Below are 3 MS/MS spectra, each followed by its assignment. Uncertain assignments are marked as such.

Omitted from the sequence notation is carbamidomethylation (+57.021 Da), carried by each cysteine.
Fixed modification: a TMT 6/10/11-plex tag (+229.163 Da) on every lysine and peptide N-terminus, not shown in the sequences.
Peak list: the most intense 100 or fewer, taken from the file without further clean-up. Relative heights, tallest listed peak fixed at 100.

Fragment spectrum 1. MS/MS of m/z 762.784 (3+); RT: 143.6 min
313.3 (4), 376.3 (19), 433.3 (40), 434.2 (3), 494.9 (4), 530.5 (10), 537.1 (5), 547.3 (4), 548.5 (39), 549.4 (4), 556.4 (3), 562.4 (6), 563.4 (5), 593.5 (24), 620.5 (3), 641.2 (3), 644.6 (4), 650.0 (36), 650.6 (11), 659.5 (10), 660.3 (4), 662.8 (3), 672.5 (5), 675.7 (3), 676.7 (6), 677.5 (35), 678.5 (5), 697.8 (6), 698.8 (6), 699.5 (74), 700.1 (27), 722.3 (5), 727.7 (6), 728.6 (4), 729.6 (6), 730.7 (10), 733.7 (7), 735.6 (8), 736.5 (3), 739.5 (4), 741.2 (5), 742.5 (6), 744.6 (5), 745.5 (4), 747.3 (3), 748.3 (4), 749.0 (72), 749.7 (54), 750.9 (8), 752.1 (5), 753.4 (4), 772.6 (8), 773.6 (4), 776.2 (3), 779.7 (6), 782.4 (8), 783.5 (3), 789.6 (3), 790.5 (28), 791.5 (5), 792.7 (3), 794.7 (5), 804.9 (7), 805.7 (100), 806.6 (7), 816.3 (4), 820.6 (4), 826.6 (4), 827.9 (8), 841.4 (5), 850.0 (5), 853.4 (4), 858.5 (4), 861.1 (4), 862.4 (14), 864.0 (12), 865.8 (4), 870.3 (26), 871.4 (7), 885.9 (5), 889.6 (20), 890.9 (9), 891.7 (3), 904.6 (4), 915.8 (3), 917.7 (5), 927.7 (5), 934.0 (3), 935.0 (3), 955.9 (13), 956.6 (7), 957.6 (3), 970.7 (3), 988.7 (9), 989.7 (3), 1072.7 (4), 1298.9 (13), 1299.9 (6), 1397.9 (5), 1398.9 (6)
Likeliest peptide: LSTIQNADLIVVIEN(+0.98)GK
Assignment confidence: very high
Alternatives: none close
Formula: C96[13C]8H178N22[15N]2O32
Backbone bonds with an ion: 10 of 16
Precursor neutral mass: 2285.330 Da
Assignments:
m/z 376.3: y1+
m/z 433.3: y2+
m/z 434.2: y2+ iso1
m/z 530.5: y3-H2O+
m/z 548.5: y3+
m/z 549.4: y3+ iso1
m/z 593.5: b9++
m/z 644.6: b4+
m/z 650.0: b10++
m/z 659.5: y4-H2O+
m/z 677.5: y4+
m/z 678.5: y4+ iso1
m/z 699.5: b11++
m/z 749.0: b12++
m/z 790.5: y5+
m/z 791.5: y5+ iso1
m/z 805.7: b13++
m/z 870.3: b14++
m/z 889.6: y6+
m/z 927.7: b15++
m/z 955.9: b16++
m/z 970.7: y7-H2O+
m/z 988.7: y7+
m/z 989.7: y7+ iso1
m/z 1072.7: b8+
m/z 1298.9: b10+
m/z 1299.9: b10+ iso1
m/z 1397.9: b11+

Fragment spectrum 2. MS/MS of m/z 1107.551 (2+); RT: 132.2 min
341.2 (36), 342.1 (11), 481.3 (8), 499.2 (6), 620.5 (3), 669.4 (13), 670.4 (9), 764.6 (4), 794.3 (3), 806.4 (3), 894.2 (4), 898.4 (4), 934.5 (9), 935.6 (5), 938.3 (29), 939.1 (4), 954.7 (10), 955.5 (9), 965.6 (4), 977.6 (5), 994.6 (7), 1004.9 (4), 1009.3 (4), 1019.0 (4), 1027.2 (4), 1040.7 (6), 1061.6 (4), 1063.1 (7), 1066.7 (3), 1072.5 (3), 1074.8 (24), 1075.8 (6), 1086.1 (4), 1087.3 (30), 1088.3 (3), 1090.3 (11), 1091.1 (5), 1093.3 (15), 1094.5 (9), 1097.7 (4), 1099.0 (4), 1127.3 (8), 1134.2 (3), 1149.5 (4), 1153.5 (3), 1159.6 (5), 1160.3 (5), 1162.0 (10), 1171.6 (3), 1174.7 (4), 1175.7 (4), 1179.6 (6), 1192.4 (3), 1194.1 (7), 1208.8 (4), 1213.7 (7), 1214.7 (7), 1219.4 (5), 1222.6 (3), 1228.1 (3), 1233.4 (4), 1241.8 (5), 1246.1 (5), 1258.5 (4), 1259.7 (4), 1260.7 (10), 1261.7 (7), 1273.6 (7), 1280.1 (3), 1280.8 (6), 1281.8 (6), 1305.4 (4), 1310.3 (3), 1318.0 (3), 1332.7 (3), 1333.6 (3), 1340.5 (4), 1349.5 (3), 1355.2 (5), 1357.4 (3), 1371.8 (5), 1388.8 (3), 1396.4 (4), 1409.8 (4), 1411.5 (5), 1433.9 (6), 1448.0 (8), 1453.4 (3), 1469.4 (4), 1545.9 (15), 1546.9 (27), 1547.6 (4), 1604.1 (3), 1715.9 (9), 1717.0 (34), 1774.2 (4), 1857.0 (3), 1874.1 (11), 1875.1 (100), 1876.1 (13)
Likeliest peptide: NYLDAQYYGDIGIGTPPQ
Assignment confidence: moderate
Alternatives: none close
Precursor neutral mass: 2213.087 Da
Assignments:
m/z 341.2: y3+
m/z 481.3: y5-H2O+
m/z 499.2: y5+
m/z 620.5: b3+
m/z 669.4: y7+
m/z 764.6: y8-H2O+
m/z 806.4: b5+
m/z 934.5: b6+
m/z 935.6: b6+ iso1
m/z 1097.7: b7+
m/z 1260.7: b8+
m/z 1261.7: b8+ iso1
m/z 1545.9: b11+
m/z 1715.9: b13+
m/z 1857.0: b15-NH3+
m/z 1874.1: b15+

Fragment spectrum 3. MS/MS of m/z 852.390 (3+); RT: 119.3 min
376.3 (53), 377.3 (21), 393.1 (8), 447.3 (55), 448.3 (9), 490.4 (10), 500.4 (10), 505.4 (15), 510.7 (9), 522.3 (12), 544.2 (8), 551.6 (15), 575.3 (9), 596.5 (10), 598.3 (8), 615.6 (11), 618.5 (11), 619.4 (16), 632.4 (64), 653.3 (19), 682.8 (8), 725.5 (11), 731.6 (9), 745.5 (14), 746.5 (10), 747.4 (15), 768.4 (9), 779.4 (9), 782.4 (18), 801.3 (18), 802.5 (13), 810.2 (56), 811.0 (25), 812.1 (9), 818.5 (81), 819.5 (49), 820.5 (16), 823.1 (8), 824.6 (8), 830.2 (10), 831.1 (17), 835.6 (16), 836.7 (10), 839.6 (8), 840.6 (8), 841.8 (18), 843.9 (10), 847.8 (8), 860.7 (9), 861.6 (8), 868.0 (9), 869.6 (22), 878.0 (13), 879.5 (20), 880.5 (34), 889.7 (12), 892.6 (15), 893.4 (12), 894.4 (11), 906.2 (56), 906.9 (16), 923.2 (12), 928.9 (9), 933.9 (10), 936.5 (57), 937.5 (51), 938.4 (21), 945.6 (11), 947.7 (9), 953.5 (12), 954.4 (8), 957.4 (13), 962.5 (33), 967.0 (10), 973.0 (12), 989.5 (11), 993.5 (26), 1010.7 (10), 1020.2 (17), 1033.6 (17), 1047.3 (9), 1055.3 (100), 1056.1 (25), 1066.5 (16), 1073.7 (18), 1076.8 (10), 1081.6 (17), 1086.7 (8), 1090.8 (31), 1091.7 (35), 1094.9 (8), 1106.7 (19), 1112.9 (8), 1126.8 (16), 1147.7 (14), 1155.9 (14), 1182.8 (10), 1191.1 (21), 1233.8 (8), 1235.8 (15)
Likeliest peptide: YEPQAPWMEQEGPEYWER with an M+1 precursor
Assignment confidence: high
Alternatives: none close
Formula: C114[13C]4H161N26[15N]O35S
Backbone bonds with an ion: 11 of 17
Precursor neutral mass: 2554.148 Da (M+1 peak)
Assignments:
m/z 490.4: y3+
m/z 522.3: b2+
m/z 619.4: b3+
m/z 653.3: y4+
m/z 745.5: b10++
m/z 747.4: b4+
m/z 782.4: y5+
m/z 810.2: b11++
m/z 818.5: b5+
m/z 819.5: b5+ iso1
m/z 879.5: y6+
m/z 936.5: y7+
m/z 1081.6: y17++

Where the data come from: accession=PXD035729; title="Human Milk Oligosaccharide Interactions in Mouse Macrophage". organism=Mus musculus. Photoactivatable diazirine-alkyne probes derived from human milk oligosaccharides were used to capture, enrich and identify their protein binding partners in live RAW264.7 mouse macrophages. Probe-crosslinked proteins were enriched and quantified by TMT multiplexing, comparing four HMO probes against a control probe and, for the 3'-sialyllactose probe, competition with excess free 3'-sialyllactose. Sample conditions: strain: RAW 264.7; material: macrophage cells; extract: streptavidin enrichment of probe-crosslinked proteins. Digestion was done with trypsin. Acquired with CID fragmentation. Fragment m/z values are accurate only to about 0.5.